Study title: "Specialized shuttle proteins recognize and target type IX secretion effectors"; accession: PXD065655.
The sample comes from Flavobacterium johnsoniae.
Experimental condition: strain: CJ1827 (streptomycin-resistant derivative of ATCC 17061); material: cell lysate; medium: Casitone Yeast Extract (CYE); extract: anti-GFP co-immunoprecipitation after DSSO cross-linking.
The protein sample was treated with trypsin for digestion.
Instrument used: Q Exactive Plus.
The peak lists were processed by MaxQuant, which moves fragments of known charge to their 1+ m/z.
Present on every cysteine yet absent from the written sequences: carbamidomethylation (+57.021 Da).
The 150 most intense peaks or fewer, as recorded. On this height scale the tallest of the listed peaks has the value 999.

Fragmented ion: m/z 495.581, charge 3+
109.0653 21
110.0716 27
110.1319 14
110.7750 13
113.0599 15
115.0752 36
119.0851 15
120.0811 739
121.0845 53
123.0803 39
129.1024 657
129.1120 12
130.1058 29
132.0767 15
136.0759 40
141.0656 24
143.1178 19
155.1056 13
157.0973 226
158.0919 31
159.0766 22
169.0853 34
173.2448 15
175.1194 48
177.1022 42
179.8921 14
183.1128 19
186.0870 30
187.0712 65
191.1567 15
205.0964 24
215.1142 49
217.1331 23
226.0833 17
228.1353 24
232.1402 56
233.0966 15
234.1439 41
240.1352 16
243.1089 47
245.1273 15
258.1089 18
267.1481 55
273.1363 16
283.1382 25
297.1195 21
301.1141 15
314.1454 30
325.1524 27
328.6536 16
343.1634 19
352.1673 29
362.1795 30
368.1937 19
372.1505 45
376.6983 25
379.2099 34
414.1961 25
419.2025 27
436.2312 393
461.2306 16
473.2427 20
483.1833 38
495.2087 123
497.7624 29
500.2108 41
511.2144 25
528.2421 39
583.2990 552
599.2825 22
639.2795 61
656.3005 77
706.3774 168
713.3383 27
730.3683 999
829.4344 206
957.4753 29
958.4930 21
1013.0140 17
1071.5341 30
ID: GVADANQVFFGFGR (very strong)
PTMs: none
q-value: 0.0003
Protein's organism: Flavobacterium johnsoniae
Order taken from the database: G1-V2
Ion assignments: y6 730.3683 | F immonium 120.0811 | a2 129.1024 | y5 583.2990 | y4 436.2312 | b2 157.0973 | y7 829.4344 | b7 656.3005 | internal AD 187.0712 | b7-NH3 639.2795 | y2 232.1402 | F immonium 13C 121.0845 | y2-NH3 215.1142 | y1 175.1194 | internal NQ 243.1089 | internal ADAN 372.1505 | internal FG-CO 177.1022 | b6 528.2421 | y3 379.2099 | y1-NH3 158.0919 | internal ANQ 314.1454 | y3-NH3 362.1795 | internal AN 186.0870 | y9 1071.5341 | internal FFG 352.1673 | a2 13C 130.1058 | b4-H2O 325.1524 | y4-NH3 419.2025 | y6-NH3 713.3383 | b5 414.1961 | b6-NH3 511.2144 | b3 228.1353 | internal FG 205.0964 | internal AD-CO 159.0766 | b4 343.1634 | internal ADA 258.1089 | internal DAN 301.1141 | R immonium 129.1120